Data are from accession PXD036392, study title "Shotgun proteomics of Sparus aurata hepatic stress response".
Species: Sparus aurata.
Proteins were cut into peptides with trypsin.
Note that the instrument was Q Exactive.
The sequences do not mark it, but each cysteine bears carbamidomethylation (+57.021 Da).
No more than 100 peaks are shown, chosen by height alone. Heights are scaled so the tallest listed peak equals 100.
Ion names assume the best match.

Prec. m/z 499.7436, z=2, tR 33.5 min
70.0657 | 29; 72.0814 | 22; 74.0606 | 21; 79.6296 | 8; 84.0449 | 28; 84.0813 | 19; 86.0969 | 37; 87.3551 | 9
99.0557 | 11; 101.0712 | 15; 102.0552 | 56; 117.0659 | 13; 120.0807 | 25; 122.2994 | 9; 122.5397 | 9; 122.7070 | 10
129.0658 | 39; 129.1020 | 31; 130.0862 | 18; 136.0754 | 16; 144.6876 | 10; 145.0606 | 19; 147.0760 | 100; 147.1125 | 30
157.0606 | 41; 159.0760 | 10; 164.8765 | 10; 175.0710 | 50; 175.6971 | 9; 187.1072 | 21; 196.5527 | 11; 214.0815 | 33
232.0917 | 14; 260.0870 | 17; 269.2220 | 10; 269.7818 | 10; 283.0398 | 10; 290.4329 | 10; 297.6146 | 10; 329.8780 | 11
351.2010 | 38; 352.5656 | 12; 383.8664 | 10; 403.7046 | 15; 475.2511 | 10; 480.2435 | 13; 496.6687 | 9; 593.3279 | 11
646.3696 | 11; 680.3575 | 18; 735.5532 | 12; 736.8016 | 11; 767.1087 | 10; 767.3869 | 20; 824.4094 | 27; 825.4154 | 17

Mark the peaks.
y1 147.1125 | y3 351.2010 | y4 480.2435 | y5 593.3279 | y6 680.3575 | y7 767.3869 | y8 824.4094 | b2 175.0710 | b3 232.0917 | y1-H2O 129.1020 | y1-NH3 130.0862 | y8-H2O^2 403.7046 | b2-H2O 157.0606 | b3-H2O 214.0815 | a2 147.0760 | internal SG-CO 117.0659 | internal SG 145.0606 | imm. E-H2O 84.0449 | imm. K-NH3 84.0813 | imm. L/I 86.0969 | imm. E 102.0552 | imm. F 120.0807 | y8+i 825.4154

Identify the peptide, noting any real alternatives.
SSGSSLEGFK
Confidence: near certain

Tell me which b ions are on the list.
b2 and b3.